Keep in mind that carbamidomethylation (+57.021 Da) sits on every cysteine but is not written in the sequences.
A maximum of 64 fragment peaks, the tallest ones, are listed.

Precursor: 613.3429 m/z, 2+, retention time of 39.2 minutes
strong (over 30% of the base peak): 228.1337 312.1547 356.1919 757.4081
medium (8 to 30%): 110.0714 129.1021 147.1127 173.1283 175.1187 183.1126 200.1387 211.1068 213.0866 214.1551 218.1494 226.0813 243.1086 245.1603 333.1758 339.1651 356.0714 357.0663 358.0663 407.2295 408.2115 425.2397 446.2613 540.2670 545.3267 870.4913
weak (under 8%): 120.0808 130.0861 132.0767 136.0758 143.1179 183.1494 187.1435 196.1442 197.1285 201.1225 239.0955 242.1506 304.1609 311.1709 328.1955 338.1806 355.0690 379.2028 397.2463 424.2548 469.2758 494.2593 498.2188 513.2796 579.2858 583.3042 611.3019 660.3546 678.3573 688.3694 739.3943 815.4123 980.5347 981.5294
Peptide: LNQLPDVIDAK (prob. 99%)
Mods: none
Molecular formula: C54H92N14O18
Theoretical neutral mass: 1224.6714 Da
Precursor error: -0.1 ppm
Intensity explained: 70%
Bond coverage: 9 of 10
Measured neutral mass: 1224.671 Da
Fragment assignments: y1-H2O = 129.1021, y1-NH3 = 130.0861, y1 = 147.1127, a2 = 200.1387, y2-NH3 = 201.1225, b2-NH3 = 211.1068, internal PD = 213.0866, internal QL-CO = 214.1551, y2 = 218.1494, b2 = 228.1337, internal QL = 242.1506, internal NQ = 243.1086, internal PDV = 312.1547, a3 = 328.1955, y3 = 333.1758, b3-H2O = 338.1806, b3-NH3 = 339.1651, b3 = 356.1919, y7(2+) = 379.2028, internal LPDV = 425.2397, y4 = 446.2613, b4 = 469.2758, internal PDVID = 540.2670, y5 = 545.3267, internal PDVIDA = 611.3019, y6 = 660.3546, y7-H2O = 739.3943, y7 = 757.4081, y8 = 870.4913, y9-H2O = 980.5347, y9-NH3 = 981.5294

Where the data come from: Cleaved with trypsin. Note that the data were acquired on Q Exactive with HCD fragmentation.